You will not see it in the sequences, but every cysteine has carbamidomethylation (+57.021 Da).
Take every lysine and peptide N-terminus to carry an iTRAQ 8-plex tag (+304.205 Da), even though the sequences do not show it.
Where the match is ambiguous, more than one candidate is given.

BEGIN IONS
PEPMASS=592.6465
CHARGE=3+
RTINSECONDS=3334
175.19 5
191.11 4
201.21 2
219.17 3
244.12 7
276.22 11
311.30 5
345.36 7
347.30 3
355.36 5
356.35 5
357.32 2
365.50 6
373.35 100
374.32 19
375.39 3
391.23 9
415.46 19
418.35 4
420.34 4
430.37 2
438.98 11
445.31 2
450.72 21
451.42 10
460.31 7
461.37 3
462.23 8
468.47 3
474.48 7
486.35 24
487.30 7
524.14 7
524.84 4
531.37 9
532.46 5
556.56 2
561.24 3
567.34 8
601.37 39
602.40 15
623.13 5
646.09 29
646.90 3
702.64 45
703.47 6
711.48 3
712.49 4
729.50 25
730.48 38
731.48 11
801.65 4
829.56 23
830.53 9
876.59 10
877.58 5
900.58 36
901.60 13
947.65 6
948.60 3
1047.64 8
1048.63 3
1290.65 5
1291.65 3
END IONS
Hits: {"DFYVAFQDLPTR": "very high, 99%"}
Mods: only the fixed ones
Elemental formula: C76[13C]7H122N19[15N]O23
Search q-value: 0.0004
Source protein: DNA replication licensing factor MCM6 (Mcm6, A0ABK0L4H1)
Precursor neutral mass: 1774.918 Da
Order taken from the database: none
Fragment matches: 175.19 [y1]; 276.22 [y2]; 355.36 [y3-H2O]; 365.50 [y6 2+]; 373.35 [y3]; 374.32 [y3 M+1]; 415.46 [b4 2+]; 420.34 [b1]; 438.98 [y7 2+]; 468.47 [y4-H2O]; 474.48 [y8 2+]; 486.35 [y4]; 487.30 [y4 M+1]; 567.34 [b2]; 601.37 [y5]; 602.40 [y5 M+1]; 646.09 [b8 2+]; 702.64 [b9 2+]; 711.48 [y6-H2O]; 729.50 [y6]; 730.48 [b3]; 731.48 [b3 M+1]; 829.56 [b4]; 830.53 [b4 M+1]; 876.59 [y7]; 877.58 [y7 M+1]; 900.58 [b5]; 901.60 [b5 M+1]; 947.65 [y8]; 948.60 [y8 M+1]; 1047.64 [b6]; 1048.63 [b6 M+1]; 1290.65 [b8]; 1291.65 [b8 M+1]

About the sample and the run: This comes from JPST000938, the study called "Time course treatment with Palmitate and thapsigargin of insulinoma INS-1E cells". organism=Rattus rattus. Conditions of this sample: material: INS-1E insulinoma cells; strain: INS-1E. Proteins were proteolysed with trypsin. Instrument: LTQ Orbitrap Velos, CID. Fragments were measured at unit resolution, so match them within 0.5 m/z.